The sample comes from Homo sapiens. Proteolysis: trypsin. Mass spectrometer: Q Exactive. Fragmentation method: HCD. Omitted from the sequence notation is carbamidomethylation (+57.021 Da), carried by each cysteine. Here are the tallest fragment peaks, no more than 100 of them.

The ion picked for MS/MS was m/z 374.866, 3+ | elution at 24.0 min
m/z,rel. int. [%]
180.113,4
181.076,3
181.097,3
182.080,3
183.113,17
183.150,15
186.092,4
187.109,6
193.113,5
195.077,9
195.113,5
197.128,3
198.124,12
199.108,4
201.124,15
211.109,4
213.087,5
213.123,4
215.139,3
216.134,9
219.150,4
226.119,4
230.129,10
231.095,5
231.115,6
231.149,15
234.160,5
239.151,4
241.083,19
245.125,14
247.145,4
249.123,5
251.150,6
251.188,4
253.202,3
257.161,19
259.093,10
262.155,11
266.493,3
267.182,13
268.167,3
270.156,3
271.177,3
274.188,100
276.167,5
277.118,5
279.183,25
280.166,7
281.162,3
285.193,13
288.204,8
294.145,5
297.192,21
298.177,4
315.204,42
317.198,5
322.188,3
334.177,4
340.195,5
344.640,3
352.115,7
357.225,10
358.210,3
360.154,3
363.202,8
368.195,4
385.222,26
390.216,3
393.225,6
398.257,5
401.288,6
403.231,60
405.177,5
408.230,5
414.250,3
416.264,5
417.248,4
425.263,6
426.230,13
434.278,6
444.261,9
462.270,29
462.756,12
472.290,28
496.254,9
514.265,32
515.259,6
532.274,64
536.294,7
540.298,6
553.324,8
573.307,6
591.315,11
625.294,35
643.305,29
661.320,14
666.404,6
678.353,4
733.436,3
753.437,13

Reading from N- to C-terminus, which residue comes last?
Residue: arginine (R).

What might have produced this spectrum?
KSVFEEEVR
ID confidence: confident

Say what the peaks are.
274.19 (y2); 403.23 (y3); 532.27 (y4); 661.32 (y5); 216.13 (b2); 315.20 (b3); 462.27 (b4); 591.32 (b5); 257.16 (y2-NH3); 385.22 (y3-H2O); 193.11 (y3-H2O(2+)); 514.27 (y4-H2O); 643.31 (y5-H2O); 198.12 (b2-H2O); 199.11 (b2-NH3); 297.19 (b3-H2O); 298.18 (b3-NH3); 444.26 (b4-H2O); 573.31 (b5-H2O); 434.28 (a4); 187.11 (internal SV); 219.15 (internal VF-CO); 241.08 (internal EE-H2O); 247.15 (internal VF); 249.12 (internal FE-CO); 259.09 (internal EE); 277.12 (internal FE); 334.18 (internal SVF)